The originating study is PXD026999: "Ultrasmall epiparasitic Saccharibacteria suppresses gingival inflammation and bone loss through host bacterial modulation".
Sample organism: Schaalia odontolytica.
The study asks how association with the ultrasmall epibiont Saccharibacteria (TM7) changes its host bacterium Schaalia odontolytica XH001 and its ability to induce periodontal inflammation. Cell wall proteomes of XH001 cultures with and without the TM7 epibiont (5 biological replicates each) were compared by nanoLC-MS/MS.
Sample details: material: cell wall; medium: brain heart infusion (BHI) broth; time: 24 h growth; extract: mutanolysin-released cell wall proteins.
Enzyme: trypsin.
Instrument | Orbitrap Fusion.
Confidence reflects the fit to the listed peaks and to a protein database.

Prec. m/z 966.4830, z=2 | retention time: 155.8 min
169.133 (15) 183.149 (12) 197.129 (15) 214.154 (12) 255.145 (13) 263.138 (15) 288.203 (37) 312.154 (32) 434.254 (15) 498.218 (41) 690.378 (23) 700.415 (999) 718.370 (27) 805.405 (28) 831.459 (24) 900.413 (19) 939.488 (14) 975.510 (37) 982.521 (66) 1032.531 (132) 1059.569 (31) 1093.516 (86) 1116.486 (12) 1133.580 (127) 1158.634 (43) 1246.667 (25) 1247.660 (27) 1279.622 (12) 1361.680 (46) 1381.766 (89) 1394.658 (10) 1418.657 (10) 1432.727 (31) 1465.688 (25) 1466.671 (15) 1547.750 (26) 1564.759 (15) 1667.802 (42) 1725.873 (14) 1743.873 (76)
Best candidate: TSPVDADLTGGLDSSIDLR
Reliability: confident
Calculated monoisotopic mass: 1930.9484 Da
Precursor error: +1.6 ppm
Bonds covered: 11 of 18
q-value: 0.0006
Protein: ACP S-malonyltransferase (APY09_06880, A0A0V8RSX2)
Termini: one end was not made by the enzyme
Residues whose order the peaks leave open: T1-S2, P3-V4, G11-L12, S14-D17, L18-R19
Peak assignments:
  288.20 y2
  690.38 y6
  805.41 y7
  975.51 y9
  1032.53 y10
  1133.58 y11
  1246.67 y12
  1361.68 y13
  1432.73 y14
  1547.75 y15
  1743.87 y17
  1725.87 y17-H2O
  312.15 internal PVD
  498.22 internal PVDAD
  1247.66 y12 M+1